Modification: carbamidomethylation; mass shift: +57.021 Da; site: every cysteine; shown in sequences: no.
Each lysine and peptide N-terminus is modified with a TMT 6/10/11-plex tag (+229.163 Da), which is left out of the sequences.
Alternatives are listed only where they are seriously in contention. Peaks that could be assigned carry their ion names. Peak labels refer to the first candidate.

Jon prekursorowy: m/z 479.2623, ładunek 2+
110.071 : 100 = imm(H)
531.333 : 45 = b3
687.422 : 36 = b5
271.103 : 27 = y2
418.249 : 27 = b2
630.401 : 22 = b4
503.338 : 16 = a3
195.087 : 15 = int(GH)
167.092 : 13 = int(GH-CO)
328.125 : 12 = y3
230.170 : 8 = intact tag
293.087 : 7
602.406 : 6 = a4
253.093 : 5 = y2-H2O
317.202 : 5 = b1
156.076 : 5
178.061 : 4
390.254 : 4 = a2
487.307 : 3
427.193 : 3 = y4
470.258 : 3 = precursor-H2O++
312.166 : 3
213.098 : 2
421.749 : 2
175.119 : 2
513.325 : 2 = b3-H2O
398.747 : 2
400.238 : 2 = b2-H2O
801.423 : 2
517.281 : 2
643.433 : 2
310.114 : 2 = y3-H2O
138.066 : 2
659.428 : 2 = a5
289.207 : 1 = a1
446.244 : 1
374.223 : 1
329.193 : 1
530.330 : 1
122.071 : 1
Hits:
1) STLVGHD [99%]
Modifications: only the fixed ones; Calculated monoisotopic mass: 956.5130 Da; Precursor mass error: -3.1 ppm; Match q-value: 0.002; From protein: Streptavidin (P22629); Measured neutral mass: 956.510 Da; Termini: one end was not made by the enzyme

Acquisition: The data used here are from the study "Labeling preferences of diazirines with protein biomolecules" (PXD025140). Sampled organism(s): Homo sapiens. Recorded for this sample: strain: SK-N-SH; material: cells; extract: streptavidin enrichment of probe-labelled proteins, tryptic peptides; fraction: fraction 2. Enzymatic digestion was performed using trypsin. These are HCD spectra acquired on Orbitrap Fusion.